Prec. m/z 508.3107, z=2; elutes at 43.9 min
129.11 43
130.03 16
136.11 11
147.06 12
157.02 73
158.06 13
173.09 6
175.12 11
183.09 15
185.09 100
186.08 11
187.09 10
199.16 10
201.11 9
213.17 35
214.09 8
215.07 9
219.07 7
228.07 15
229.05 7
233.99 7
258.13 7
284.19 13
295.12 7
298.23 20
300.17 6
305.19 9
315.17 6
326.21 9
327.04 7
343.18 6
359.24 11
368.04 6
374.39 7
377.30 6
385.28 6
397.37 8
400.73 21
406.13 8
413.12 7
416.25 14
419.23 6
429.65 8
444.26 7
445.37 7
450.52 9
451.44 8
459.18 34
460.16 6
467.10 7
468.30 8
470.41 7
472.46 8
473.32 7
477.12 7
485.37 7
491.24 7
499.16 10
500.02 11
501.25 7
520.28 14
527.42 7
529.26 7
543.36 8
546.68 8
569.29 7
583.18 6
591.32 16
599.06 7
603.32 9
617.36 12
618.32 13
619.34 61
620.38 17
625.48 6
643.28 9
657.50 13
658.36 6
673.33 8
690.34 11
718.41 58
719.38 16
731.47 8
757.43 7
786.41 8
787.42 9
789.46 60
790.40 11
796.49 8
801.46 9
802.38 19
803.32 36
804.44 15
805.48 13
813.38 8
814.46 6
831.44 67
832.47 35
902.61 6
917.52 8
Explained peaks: y1-H2O (129.11), y1 (147.06), a2 (157.02), b2 (185.09), b3 (298.23), y3 (305.19), b4 (397.37), y4 (406.13), y8++ (416.25), a5 (468.30), p-H2O++ (499.16), y5 (520.28), y6 (619.34), y6 13C (620.38), y7 (718.41), y7 13C (719.38), y8 (831.44), y8 13C (832.47)
Top candidate: AILVVNTASK
Match confidence: secure, 99%
Mods: none; Monoisotopic mass: 1014.6073 Da; Error: -0.5 ppm; Bond coverage: 7 of 9; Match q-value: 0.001; Neutral mass: 1014.607 Da; Order not shown by the fragments: A1-I2, A8-S9

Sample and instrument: The protease used was trypsin. Instrument used: Orbitrap Fusion. Fragmentation used: HCD. MS2 resolution: low (0.5 m/z tolerance).